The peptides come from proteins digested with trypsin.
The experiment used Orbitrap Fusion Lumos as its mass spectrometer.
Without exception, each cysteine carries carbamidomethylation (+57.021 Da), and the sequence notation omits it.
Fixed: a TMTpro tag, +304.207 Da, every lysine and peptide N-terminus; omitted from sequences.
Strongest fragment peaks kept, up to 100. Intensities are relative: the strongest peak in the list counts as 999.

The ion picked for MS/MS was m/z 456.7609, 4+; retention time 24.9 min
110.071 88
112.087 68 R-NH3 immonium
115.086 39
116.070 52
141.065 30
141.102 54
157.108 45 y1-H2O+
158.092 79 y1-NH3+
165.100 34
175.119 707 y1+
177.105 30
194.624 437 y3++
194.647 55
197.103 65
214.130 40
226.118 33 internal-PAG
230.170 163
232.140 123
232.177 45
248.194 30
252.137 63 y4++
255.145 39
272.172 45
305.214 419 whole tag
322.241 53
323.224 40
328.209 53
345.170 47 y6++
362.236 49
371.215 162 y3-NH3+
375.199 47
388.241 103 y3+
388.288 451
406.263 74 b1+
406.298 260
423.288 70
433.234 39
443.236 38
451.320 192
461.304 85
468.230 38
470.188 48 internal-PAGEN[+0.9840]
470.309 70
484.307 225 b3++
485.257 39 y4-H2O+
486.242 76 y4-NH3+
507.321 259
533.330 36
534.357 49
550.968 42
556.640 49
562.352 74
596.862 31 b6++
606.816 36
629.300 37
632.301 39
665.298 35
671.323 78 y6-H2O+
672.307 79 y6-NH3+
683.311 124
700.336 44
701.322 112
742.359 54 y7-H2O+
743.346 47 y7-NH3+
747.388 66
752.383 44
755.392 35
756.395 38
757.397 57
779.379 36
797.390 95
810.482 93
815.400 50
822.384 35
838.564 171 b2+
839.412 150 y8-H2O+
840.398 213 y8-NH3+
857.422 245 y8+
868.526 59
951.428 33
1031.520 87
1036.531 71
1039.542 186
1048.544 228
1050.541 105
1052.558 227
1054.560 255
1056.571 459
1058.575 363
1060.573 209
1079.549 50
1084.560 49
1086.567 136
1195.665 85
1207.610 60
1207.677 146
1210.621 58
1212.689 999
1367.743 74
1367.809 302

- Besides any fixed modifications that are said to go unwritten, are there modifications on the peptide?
  Yes, it bears deamidation on N8.

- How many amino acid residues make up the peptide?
  Number of residues: 11.

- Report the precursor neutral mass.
  From (m/z − 1.00728) × 4 we get 1823.014 Da.

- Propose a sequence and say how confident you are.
  TKEPAGEN[+0.9840]GRR
Est. probability: 99%
Close rivals: none

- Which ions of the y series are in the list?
  y1, y3, y4, y6 and y8.

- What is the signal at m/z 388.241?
  m/z 388.241, ion y3+, the last 3 residues (GRR), charge 1+.

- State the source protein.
  NADPH--cytochrome P450 reductase (Por, P37040), residues 496 to 506.

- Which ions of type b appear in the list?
  b1, b2, b3 and b6.